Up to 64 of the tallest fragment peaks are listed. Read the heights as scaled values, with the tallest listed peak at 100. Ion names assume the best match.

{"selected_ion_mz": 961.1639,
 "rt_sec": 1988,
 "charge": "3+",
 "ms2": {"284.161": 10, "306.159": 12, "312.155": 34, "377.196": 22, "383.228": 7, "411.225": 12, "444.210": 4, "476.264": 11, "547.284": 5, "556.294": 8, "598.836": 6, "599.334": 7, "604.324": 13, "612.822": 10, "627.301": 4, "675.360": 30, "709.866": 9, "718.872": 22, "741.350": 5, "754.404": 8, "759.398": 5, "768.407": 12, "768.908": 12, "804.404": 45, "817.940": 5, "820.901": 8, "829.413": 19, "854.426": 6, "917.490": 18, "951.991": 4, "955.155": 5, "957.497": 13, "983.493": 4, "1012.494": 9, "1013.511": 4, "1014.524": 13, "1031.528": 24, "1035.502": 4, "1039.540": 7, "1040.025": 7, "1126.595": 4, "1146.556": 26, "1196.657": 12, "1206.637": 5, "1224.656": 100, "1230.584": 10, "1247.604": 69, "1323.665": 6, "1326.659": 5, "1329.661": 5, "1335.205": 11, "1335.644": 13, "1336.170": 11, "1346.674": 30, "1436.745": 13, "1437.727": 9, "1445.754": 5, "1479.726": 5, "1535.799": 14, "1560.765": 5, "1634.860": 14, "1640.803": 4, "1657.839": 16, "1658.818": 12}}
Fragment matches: 306.159 [y2], 377.196 [y3], 476.264 [y4], 604.324 [y5], 675.360 [y6], 804.404 [y7], 917.490 [y8], 1031.528 [y9], 1146.556 [y10], 1247.604 [y11], 1346.674 [y12], 1445.754 [y13], 1560.765 [y14], 829.413 [y15++], 957.497 [b9], 1014.524 [b10], 556.294 [b11++], 1224.656 [b12], 1436.745 [b14], 718.872 [b14++], 1535.799 [b15], 768.407 [b15++], 1634.860 [b16], 817.940 [b16++], 1039.540 [b20++], 1013.511 [y9-H2O], 1230.584 [y11-NH3], 1640.803 [y15-NH3], 820.901 [y15-NH3++], 1326.659 [y25-NH3++], 547.284 [b11-H2O++], 1206.637 [b12-H2O], 709.866 [b14-H2O++], 759.398 [b15-H2O++], 1196.657 [a12], 955.155 [precursor-H2O+++], 312.155 [internal PDV], 411.225 [internal PDVV], 444.210 [internal TDNL], 627.301 [internal PDVVTD], 768.908 [b15++ M+1]
Likeliest peptide: VLTGSIRDDGPLPDVVTDNLEAQVAMR [secure]
Mods: none
From protein: LOR/SDH bifunctional enzyme conserved domain-containing protein (MXAN_0421, Q1DF81)
Location: 247-273

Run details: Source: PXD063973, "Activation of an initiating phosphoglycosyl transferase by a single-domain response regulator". The sample was taken from Myxococcus xanthus DK 1622. Recorded for this sample: strain: DK1622 background; material: cells. Peptides were produced with trypsin as the protease. MS/MS on Orbitrap Exploris 480, fragmentation by HCD.